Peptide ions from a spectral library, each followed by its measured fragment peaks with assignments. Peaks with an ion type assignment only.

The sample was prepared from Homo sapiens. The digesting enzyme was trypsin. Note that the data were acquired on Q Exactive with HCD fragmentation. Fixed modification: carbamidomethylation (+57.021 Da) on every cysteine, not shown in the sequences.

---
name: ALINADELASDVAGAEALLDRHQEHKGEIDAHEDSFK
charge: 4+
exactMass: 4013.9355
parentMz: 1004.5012
peak_mz: [294.182,316.115,358.162,381.215,429.201,430.159,496.241,625.282,727.360,833.384,1032.003,1035.491,1089.504,1202.592,1238.105,1238.606,1338.143,1366.657,1367.164,1375.653,1393.690,1402.175,1451.718,1552.732,1588.248]
y: [420,176,392,330,338,175,330,366,334,927,574,466,315,416,282,608,314,516,999,359,302,857,278,322,361]
label: ["y2","internal ADE","internal DEL","y3","internal ADEL","internal NADE","y4","y5","b7","y7","y17 2+","y28 3+","y18 2+","y20 2+","y21 2+","y21 2+ 13C","y23 2+","y24 2+","y24 2+ 13C","y12","b15-H2O","y25 2+","y26 2+","y28 2+","y29 2+"]
Est. probability: 0.90

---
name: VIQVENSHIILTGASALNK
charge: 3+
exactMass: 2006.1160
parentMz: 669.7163
peak_mz: [110.072,129.103,147.114,185.166,200.141,213.161,228.136,242.152,244.131,261.157,341.220,374.241,445.280,532.315,603.347,619.372,660.375,719.911,761.419,775.426,784.427,784.928,833.964,874.505,888.995,889.485,897.995,987.589,1020.550,1100.680]
y: [82,157,79,999,79,301,54,85,68,200,175,94,68,76,72,47,221,53,326,58,97,104,226,298,161,485,210,372,41,149]
label: ["imm H","y1-H2O","y1","a2","internal QV-CO","b2","internal QV","internal IQ","y2-NH3","y2","b3","y3","y4","y5","y6","y12 2+","y7","y14 2+","y8","y15-H2O 2+","y15 2+","y15 2+ 13C","y16 2+","y9","y17-H2O 2+","y17-NH3 2+","y17 2+","y10","b9","y11"]
Est. probability: 0.99

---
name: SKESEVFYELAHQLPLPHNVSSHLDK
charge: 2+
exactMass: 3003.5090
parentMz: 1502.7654
peak_mz: [216.134,235.119,251.150,312.129,345.176,349.164,448.234,512.285,561.251,599.316,632.325,642.308,660.315,686.346,779.394,785.415,807.391,899.455,970.458,1036.531,1099.501,1115.564,1116.553,1133.571,1212.585,1283.616,1325.697,1326.687,1343.708,1372.198,1392.680,1420.677,1429.711,1456.790,1493.752,1548.731,1567.827,1584.850,1661.822,1721.913,1792.952,1871.961,1906.046,2035.087,2198.147,2345.206]
y: [68,100,79,69,80,78,72,174,114,147,79,76,184,304,72,150,156,260,161,112,196,124,108,999,188,240,90,96,829,83,139,321,141,282,110,382,186,101,431,330,198,291,134,92,112,108]
label: ["b2","internal PH","internal HL","internal SSH","b3","internal PHN","internal PHNV","y4","b5","y5","a6","b6-H2O","b6","y6","a7","y7","b7","y8","b8","y9","b9","y10-H2O","y10-NH3","y10","b10","b11","y12-H2O","y12-NH3","y12","b24 2+","a12","b12","b25 2+","y13","prec-H2O 2+","b13","y14-NH3","y14","b14","y15","y16","b16","y17","y18","y19","y20"]
Est. probability: 0.98

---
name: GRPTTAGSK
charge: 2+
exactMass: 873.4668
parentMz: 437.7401
peak_mz: [70.066,74.061,84.082,101.108,129.103,130.087,147.113,173.092,197.103,214.130,216.135,234.144,283.655,291.168,321.171,331.177,362.203,428.736,513.277,556.320,584.315,613.342,641.341,661.346]
y: [374,90,999,58,798,407,351,15,232,107,67,115,17,21,15,13,21,15,23,20,13,44,80,18]
label: ["imm P","imm T","imm K-NH3","imm K","y1-H2O","y1-NH3","y1","y4-NH3 2+","b2-NH3","b2","y2-H2O","y2","b6-H2O 2+","y3","b7 2+","y7 2+","y4","prec-H2O 2+","b5","a6","b6","a7","b7","y7"]
Est. probability: 0.98